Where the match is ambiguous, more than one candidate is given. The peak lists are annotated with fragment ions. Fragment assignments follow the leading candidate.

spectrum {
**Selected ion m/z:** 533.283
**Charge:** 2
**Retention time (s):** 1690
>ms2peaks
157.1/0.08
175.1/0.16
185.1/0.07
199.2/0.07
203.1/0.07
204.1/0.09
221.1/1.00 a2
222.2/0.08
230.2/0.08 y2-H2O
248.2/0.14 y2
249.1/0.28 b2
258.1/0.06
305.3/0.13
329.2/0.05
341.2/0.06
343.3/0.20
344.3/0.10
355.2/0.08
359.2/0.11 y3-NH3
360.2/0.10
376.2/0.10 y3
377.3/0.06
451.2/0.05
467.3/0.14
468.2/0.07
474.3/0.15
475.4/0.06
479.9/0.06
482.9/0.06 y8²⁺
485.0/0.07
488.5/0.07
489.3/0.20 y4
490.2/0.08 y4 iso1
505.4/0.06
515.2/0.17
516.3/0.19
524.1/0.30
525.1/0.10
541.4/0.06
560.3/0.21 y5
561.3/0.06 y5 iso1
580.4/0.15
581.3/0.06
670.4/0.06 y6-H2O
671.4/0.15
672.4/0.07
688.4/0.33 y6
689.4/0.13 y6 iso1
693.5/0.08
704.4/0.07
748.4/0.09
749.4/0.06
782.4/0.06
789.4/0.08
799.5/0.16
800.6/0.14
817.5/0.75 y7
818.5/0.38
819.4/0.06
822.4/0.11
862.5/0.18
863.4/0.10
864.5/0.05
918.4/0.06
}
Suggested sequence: TFEQALQTK (confidence 99%)
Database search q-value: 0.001

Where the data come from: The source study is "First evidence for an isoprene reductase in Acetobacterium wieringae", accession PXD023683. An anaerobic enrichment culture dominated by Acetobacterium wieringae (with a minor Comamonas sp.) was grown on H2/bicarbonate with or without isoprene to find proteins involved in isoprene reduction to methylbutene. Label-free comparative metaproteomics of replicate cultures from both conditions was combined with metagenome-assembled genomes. Experimental condition: organism: enrichment culture (Acetobacterium wieringae and Comamonas sp.); material: cells; medium: H2/bicarbonate minimal medium; treatment: no isoprene; time: 10 days. The proteins underwent trypsin digestion. Instrument: Orbitrap Fusion Lumos, HCD. Fragment tolerance: 0.5 m/z.